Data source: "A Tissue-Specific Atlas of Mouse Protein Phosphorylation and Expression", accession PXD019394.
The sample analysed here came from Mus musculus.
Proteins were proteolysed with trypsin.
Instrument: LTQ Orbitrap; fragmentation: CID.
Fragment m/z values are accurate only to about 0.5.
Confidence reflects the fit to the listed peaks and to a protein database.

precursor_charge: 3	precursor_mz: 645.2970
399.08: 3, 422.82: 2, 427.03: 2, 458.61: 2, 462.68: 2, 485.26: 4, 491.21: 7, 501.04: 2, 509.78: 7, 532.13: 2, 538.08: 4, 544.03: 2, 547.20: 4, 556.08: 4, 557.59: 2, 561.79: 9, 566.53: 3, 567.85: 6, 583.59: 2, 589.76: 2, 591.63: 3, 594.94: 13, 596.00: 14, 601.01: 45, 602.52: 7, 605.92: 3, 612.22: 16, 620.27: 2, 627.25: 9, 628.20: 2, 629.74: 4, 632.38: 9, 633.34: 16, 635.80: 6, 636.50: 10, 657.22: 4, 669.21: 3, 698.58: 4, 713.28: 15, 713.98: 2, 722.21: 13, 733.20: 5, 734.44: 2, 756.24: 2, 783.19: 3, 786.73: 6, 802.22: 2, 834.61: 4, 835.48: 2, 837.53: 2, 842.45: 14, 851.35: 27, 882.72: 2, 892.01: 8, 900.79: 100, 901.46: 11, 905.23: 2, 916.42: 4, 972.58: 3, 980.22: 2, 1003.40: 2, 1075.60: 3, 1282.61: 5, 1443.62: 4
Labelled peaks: y4 at 491.21, y9 at 916.42, y10 at 1003.40, b10(2+) at 422.82, b12(2+) at 509.78, b13 at 1075.60, b17 at 1443.62, b17(2+) at 722.21, b19(2+) at 851.35, b20(2+) at 900.79, b20-H2O(2+) at 892.01, b8-NH3 or b17-H2O(2+) at 713.28, b19-H2O(2+) or y8-NH3 at 842.45
Proposed sequence: LYQGGPGGGGSSGGPTIEEVD, probability 90%
Modified residues: none; Molecular formula: C81H124N22O33; Calculated mass: 1932.8701 Da; Intensity explained: 42%; Bonds covered: 7 of 20; Source protein: Heat shock-related 70 kDa protein 2 (Hspa2, P17156); Protein's organism: Mus musculus; Precursor neutral mass: 1932.869 Da; Stretches of unproven order: L1-G10, G14-I17